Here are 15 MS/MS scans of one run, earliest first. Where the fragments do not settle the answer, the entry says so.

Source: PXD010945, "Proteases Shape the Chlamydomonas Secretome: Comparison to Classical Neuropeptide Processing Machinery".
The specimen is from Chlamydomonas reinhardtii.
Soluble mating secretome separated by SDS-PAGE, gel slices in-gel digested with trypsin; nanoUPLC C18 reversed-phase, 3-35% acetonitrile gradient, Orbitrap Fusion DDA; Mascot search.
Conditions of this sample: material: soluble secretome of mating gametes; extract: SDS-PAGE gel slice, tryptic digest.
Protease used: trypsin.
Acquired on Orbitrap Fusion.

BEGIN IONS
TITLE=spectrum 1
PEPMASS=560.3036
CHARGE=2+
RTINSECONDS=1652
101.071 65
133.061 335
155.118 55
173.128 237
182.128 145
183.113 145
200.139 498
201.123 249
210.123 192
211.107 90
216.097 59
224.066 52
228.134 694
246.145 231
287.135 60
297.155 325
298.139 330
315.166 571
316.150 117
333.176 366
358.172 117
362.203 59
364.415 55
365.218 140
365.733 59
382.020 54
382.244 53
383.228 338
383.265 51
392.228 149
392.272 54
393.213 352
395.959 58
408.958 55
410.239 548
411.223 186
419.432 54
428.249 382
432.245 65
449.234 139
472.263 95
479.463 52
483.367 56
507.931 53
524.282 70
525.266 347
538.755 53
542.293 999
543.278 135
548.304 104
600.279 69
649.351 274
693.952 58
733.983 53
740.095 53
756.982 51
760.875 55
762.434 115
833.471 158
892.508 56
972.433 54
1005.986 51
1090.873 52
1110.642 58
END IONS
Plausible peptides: not identified

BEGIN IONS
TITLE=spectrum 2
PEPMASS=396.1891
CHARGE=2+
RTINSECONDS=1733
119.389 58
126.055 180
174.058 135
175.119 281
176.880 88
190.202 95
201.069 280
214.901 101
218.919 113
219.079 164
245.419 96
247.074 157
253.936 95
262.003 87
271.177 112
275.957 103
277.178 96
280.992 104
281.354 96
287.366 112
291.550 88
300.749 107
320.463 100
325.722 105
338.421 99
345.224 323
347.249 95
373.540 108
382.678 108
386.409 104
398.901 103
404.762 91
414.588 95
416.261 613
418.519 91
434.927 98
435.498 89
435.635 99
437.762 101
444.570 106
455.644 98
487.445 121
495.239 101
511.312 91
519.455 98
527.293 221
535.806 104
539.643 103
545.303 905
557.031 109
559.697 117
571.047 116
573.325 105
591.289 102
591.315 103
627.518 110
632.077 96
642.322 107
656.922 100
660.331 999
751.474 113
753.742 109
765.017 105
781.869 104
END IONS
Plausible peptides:
1. MDEAGLR, fairly high, 90%
Peak assignments: y1 at 175.119, a2 at 219.079, b2 at 247.074, y2-NH3 at 271.177, y3 at 345.224, y4 at 416.261, y5-H2O at 527.293, y5 at 545.303, y6-H2O at 642.322, y6 at 660.331

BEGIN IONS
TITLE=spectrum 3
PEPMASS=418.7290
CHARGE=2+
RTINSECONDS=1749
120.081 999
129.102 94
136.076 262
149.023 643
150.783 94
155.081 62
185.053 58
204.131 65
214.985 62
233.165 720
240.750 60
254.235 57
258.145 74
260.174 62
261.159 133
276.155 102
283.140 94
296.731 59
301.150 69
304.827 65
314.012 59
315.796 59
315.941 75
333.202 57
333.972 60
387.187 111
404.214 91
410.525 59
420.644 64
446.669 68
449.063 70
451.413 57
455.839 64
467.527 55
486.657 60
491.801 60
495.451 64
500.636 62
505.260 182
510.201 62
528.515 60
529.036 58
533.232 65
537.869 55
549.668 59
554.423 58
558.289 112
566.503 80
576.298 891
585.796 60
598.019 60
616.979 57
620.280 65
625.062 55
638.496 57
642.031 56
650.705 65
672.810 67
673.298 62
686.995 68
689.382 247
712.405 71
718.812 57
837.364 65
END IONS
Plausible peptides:
1. FLADKDK, low, 45%
Peak assignments: Imm-F at 120.081, y1-H2O at 129.102, a2 at 233.165, b2 at 261.159, y4 at 505.260, b5-NH3 at 558.289, y5 at 576.298, y6 at 689.382

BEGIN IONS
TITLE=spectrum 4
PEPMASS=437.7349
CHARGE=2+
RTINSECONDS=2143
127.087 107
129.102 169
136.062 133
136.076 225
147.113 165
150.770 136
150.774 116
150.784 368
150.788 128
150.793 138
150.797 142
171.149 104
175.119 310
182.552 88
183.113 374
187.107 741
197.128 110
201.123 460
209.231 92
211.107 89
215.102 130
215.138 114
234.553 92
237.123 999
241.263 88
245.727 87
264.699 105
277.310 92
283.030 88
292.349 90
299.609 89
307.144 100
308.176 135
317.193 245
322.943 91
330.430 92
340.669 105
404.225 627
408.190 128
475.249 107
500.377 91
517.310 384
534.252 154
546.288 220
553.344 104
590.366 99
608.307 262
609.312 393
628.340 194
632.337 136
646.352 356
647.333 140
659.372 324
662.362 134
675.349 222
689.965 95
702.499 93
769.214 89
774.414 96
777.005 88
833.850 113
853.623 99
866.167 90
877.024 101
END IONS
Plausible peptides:
1. EVELSAAR, fairly high, 90%
Peak assignments: y1 at 175.119, a2 at 201.123, b2-H2O at 211.107, y3 at 317.193, y4 at 404.225, y5 at 517.310, y6-H2O at 628.340, y6 at 646.352

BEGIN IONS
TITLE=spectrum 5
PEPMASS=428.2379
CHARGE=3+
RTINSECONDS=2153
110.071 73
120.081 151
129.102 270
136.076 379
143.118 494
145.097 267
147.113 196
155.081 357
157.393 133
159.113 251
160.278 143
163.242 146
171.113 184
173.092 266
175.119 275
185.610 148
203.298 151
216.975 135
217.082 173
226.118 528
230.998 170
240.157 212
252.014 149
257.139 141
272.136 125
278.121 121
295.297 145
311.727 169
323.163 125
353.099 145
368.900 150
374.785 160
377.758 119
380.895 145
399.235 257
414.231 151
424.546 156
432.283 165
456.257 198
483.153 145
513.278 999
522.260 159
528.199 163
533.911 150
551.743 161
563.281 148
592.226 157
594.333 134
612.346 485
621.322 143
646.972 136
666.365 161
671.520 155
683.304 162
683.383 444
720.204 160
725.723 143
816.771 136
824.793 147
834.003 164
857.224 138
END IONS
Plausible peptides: no confident match

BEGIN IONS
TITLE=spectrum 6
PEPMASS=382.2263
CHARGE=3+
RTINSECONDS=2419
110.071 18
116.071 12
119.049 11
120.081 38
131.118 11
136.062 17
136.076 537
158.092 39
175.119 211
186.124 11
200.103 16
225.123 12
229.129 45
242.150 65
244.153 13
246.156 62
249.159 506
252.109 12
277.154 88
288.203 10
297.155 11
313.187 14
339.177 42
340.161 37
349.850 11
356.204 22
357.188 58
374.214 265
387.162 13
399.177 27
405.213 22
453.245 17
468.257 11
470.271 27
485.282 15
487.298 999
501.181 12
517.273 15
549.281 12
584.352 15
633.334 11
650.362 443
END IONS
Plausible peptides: none found

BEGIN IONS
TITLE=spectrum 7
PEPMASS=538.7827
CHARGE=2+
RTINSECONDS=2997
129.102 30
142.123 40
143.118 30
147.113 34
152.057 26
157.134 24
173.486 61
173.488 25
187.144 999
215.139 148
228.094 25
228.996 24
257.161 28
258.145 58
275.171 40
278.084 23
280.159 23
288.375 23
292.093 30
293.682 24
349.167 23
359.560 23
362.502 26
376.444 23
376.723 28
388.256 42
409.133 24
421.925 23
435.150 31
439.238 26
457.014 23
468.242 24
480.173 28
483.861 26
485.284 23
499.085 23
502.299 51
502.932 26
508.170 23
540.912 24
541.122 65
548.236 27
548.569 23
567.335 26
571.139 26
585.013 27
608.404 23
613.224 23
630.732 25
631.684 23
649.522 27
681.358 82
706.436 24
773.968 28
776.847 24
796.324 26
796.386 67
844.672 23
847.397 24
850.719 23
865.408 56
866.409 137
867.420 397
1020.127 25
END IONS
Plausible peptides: unassigned

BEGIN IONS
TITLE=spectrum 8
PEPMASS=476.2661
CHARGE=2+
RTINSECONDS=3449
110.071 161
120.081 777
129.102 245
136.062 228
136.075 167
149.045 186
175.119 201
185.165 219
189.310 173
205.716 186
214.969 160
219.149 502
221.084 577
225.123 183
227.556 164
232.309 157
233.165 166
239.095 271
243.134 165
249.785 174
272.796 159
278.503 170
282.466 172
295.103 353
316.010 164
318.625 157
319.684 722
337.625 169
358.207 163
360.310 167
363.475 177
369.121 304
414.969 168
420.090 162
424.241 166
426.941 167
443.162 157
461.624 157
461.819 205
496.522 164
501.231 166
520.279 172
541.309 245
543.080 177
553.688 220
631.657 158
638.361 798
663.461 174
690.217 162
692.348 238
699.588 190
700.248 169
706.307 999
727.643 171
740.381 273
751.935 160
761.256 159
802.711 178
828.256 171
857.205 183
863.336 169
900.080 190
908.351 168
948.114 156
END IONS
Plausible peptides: none found

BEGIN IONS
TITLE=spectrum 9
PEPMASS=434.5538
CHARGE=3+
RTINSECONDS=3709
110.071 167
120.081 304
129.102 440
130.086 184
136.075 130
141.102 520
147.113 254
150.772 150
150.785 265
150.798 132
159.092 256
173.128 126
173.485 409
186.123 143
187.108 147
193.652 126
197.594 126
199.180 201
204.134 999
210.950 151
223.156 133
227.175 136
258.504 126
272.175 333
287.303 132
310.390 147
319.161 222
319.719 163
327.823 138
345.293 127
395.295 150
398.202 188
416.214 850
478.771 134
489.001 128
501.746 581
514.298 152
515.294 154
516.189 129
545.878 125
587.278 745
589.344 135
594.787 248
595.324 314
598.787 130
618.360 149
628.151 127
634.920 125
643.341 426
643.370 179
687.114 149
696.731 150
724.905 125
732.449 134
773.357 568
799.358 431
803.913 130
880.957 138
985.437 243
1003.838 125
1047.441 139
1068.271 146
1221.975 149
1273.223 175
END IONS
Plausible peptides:
1. LWSLRDDPDGK, high, 98%
Peak assignments: y1-H2O at 129.102, y1-NH3 at 130.086, y1 at 147.113, Imm-W at 159.092, y2-H2O at 186.123, y2-NH3 at 187.108, y2 at 204.134, a2 at 272.175, y3 at 319.161, y4-H2O at 398.202, y4 at 416.214, y9 2+ at 501.746, y10 2+ at 594.787

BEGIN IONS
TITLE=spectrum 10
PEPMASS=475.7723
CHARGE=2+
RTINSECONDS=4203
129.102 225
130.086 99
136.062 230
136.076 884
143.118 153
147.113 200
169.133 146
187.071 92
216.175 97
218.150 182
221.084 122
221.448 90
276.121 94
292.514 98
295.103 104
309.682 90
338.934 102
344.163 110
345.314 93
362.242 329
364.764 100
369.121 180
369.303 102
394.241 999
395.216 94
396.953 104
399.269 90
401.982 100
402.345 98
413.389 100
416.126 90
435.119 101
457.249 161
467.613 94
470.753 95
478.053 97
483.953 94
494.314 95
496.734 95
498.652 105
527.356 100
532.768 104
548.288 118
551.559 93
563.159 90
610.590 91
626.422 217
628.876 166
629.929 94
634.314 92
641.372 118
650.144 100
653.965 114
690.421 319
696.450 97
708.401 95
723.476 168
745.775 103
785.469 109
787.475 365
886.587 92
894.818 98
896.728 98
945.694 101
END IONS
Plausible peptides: no confident match

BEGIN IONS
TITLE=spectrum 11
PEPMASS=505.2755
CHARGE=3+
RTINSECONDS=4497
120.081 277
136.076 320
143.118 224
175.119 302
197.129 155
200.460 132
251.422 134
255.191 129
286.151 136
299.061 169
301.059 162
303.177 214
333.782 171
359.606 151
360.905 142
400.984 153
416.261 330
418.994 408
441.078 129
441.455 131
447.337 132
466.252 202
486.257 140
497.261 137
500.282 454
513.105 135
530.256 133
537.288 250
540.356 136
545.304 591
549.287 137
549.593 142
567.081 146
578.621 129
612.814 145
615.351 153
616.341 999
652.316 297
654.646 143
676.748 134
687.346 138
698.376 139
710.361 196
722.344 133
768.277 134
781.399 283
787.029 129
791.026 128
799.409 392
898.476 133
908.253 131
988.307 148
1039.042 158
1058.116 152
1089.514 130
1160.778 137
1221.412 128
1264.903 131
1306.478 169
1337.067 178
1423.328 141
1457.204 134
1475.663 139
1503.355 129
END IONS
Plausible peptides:
1. AYGHLVSAVAELQR, fairly high, 90%
Peak assignments: Imm-Y at 136.076, y1 at 175.119, y2-NH3 at 286.151, y2 at 303.177, y3 at 416.261, y4 at 545.304, y5 at 616.341, y6-NH3 at 698.376, b7-H2O at 710.361, b8-H2O at 781.399, b8 at 799.409, b9 at 898.476

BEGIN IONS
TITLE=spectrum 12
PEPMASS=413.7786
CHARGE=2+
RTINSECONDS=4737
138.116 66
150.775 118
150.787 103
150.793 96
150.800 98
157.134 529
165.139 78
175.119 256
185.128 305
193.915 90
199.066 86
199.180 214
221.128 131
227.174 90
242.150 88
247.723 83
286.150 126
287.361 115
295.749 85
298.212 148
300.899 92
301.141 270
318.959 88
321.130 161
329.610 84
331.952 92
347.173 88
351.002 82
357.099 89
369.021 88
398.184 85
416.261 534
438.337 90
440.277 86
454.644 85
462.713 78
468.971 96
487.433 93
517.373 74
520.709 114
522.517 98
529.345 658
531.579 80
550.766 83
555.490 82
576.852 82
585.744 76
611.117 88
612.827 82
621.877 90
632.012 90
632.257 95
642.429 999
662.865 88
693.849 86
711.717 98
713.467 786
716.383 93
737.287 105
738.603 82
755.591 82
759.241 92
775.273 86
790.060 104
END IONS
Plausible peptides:
1. LALLLQR, fairly high, 85%
Peak assignments: a2 at 157.134, y1 at 175.119, b2 at 185.128, internal LL-CO at 199.180, internal LL at 227.174, internal LQ at 242.150, y2-NH3 at 286.150, b3 at 298.212, y3 at 416.261, y4 at 529.345, y5 at 642.429, y6 at 713.467

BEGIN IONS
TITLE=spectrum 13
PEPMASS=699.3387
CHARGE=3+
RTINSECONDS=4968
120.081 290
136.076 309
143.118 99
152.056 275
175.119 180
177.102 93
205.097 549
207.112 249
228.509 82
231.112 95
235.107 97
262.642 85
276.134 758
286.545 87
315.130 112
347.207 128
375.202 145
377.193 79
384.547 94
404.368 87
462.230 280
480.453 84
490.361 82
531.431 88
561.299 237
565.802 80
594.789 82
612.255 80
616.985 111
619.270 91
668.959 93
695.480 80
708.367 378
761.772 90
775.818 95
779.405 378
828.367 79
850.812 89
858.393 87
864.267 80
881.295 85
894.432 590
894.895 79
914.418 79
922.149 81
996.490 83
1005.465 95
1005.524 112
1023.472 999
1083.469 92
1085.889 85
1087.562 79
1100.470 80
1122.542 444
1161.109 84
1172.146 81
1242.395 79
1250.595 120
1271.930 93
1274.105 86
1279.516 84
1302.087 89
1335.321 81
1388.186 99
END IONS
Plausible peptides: none found

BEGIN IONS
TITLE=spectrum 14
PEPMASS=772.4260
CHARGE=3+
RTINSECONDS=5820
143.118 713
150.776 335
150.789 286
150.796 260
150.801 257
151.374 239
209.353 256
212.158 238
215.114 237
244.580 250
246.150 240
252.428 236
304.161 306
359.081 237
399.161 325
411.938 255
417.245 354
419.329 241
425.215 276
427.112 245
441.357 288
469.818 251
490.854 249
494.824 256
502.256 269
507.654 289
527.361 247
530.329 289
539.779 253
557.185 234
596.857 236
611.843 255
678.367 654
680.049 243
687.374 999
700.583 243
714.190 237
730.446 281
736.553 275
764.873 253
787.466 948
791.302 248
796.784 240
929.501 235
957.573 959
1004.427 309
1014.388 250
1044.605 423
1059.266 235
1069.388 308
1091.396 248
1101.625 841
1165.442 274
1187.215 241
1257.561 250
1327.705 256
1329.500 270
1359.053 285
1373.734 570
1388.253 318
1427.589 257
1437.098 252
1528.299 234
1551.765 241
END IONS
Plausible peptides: not identified

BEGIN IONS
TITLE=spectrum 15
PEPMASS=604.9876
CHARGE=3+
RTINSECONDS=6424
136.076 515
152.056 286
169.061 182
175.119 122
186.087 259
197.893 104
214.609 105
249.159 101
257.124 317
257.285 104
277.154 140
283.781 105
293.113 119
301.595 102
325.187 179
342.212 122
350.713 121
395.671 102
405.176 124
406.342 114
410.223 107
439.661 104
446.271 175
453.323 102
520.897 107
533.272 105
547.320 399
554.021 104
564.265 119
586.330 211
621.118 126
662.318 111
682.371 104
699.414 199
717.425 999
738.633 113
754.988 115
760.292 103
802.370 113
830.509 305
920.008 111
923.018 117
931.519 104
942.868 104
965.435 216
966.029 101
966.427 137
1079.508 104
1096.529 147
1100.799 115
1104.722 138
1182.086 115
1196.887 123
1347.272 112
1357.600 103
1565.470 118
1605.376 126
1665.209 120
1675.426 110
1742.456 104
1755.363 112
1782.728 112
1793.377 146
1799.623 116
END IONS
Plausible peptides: unassigned